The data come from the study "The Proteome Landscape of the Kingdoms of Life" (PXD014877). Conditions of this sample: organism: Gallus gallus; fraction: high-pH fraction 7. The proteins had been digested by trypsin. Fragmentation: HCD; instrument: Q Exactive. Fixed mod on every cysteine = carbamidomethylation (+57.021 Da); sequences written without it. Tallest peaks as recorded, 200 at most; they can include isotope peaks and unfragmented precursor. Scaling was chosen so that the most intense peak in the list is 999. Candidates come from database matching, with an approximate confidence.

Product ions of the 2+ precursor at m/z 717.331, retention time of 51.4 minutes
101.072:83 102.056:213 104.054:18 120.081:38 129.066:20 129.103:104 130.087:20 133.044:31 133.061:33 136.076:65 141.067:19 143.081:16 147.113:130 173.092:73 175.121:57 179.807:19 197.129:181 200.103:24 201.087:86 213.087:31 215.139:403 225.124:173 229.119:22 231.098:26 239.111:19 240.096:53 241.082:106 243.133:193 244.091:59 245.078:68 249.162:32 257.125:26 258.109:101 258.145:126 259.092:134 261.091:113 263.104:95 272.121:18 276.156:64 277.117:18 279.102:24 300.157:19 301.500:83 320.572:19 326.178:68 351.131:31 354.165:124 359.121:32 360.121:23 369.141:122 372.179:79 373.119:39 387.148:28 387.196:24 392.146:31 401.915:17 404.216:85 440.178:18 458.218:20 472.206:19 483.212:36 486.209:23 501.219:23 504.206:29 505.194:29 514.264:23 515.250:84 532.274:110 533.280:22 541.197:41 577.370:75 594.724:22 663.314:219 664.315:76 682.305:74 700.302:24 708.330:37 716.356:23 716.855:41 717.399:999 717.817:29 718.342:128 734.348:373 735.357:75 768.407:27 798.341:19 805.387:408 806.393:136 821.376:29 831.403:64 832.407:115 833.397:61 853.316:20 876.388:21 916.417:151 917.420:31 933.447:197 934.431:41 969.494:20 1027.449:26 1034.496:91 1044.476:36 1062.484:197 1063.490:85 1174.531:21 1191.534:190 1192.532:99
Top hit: ELEEQAAMQQEK (99%)
Explained intensity: 57%
Precursor neutral mass: 1432.647 Da
Order not fixed by the main ion series: E1-L2
Fragment matches:
* 147.11 = y1
* 276.16 = y2
* 404.22 = y3
* 532.27 = y4
* 663.31 = y5
* 734.35 = y6
* 805.39 = y7
* 933.45 = y8
* 1062.48 = y9
* 1191.53 = y10
* 243.13 = b2
* 372.18 = b3
* 501.22 = b4
* 129.10 = y1-H2O
* 130.09 = y1-NH3
* 258.15 = y2-H2O
* 514.26 = y4-H2O
* 515.25 = y4-NH3
* 916.42 = y8-NH3
* 458.22 = y8-H2O^2
* 1044.48 = y9-H2O
* 225.12 = b2-H2O
* 354.17 = b3-H2O
* 483.21 = b4-H2O
* 682.31 = b6-H2O
* 102.06 = a1
* 215.14 = a2
* 708.33 = p-H2O^2
* 143.08 = internal AA
* 200.10 = internal QA
* 231.10 = internal EE-CO
* 240.10 = internal EQ-H2O
* 241.08 = internal EE-H2O
* 257.13 = internal QQ
* 258.11 = internal EQ
* 259.09 = internal EE
* 101.07 = imm. Q
* 104.05 = imm. M
* 533.28 = y4 isotope
* 664.32 = y5 isotope
* 735.36 = y6 isotope
* 806.39 = y7 isotope
* 917.42 = y8-NH3 isotope
* 1063.49 = y9 isotope
* 1192.53 = y10 isotope